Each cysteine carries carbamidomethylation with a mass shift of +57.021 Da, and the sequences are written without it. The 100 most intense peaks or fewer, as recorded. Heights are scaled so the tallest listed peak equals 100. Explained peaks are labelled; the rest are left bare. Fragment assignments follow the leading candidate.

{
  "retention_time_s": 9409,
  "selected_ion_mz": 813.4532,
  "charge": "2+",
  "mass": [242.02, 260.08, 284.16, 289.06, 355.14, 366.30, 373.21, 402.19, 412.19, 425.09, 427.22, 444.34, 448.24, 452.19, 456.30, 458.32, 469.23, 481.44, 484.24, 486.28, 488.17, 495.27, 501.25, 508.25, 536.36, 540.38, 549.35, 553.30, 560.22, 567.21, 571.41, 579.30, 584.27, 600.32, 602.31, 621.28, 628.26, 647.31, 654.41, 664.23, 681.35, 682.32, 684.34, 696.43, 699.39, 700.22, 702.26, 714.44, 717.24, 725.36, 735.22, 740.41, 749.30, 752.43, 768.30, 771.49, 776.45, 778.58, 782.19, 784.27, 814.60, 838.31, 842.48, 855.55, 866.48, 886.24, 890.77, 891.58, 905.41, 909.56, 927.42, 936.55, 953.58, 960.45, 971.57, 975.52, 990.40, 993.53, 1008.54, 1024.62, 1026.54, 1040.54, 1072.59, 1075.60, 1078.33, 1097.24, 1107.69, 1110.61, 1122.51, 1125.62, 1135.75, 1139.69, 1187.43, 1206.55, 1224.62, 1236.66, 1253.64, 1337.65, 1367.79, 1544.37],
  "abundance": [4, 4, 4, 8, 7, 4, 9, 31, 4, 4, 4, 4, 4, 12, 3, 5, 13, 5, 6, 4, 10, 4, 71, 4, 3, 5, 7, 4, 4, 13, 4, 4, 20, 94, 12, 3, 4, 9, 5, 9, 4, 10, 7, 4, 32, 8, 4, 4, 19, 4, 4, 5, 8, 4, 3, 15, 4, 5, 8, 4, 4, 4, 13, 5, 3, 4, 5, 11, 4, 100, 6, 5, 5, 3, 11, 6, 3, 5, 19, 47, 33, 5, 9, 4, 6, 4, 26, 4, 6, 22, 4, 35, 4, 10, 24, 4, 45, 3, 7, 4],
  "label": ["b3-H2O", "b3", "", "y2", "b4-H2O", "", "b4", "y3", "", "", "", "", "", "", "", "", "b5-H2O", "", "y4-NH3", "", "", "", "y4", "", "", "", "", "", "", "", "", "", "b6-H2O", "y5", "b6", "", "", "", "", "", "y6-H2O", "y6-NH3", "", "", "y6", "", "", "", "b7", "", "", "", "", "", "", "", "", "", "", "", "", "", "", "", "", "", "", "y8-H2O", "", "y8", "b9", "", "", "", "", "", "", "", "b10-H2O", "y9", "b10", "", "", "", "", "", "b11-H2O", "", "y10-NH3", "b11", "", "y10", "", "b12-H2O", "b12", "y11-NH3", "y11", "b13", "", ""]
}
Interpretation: TGTLNDDPLVVVLNR
Certainty: firm, 99%
Mods: none
Formula: C70H120N20O24
Calculated monoisotopic mass: 1624.8784 Da
Bonds covered: 10 of 14
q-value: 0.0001

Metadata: Species: Leishmania donovani. Sample conditions: strain: HU3; material: promastigote cells; time: mid-logarithmic growth phase; medium: RPMI with 10% fetal bovine serum and hemin. The protein sample was treated with trypsin for digestion. Data were collected on LTQ Orbitrap Velos. MS2 resolution: low (0.5 m/z tolerance).